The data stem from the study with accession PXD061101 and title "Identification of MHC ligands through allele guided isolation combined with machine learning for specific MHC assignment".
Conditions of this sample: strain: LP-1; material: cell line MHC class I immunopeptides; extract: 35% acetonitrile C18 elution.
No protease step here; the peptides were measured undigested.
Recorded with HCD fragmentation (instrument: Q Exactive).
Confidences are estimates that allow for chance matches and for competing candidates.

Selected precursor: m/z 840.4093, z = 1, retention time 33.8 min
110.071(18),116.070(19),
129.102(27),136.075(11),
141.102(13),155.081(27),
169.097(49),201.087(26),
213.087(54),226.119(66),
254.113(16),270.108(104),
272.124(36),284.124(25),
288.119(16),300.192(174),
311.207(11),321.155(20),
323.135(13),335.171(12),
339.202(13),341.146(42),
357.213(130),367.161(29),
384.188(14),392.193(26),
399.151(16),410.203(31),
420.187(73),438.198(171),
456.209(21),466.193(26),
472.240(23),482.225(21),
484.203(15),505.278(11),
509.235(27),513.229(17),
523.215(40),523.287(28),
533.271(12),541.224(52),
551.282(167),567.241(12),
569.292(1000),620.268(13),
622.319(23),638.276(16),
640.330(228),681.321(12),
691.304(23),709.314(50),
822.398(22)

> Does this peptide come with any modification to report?
No modification to report.

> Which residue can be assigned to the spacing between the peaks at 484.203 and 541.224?
Gap of 57.021 observed, consistent with residue mass 57.021 for glycine (G).

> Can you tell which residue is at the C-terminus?
Leucine or isoleucine (L/I)

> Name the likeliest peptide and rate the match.
  EAAPDGPAL (prob. 99%)

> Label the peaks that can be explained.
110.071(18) [none],116.070(19) [none],
129.102(27) [none],136.075(11) [none],
141.102(13) [internal AP-CO],155.081(27) [internal GP],
169.097(49) [internal AP],201.087(26) [b2],
213.087(54) [internal PD],226.119(66) [internal GPA],
254.113(16) [none],270.108(104) [internal PDG],
272.124(36) [b3],284.124(25) [internal APD],
288.119(16) [none],300.192(174) [y3],
311.207(11) [none],321.155(20) [none],
323.135(13) [none],335.171(12) [none],
339.202(13) [y4-H2O],341.146(42) [internal APDG],
357.213(130) [y4],367.161(29) [internal PDGP],
384.188(14) [none],392.193(26) [none],
399.151(16) [none],410.203(31) [none],
420.187(73) [none],438.198(171) [internal PDGPA],
456.209(21) [a5],466.193(26) [b5-H2O],
472.240(23) [y5],482.225(21) [none],
484.203(15) [b5],505.278(11) [none],
509.235(27) [none],513.229(17) [a6],
523.215(40) [b6-H2O],523.287(28) [none],
533.271(12) [none],541.224(52) [b6],
551.282(167) [y6-H2O],567.241(12) [none],
569.292(1000) [y6],620.268(13) [b7-H2O],
622.319(23) [y7-H2O],638.276(16) [b7],
640.330(228) [y7],681.321(12) [a8],
691.304(23) [b8-H2O],709.314(50) [b8],
822.398(22) [p-H2O]

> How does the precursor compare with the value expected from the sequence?
The theoretical value, m/z 840.4098, yields a relative error of -0.6 ppm.

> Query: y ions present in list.
y3, y4, y5, y6 and y7.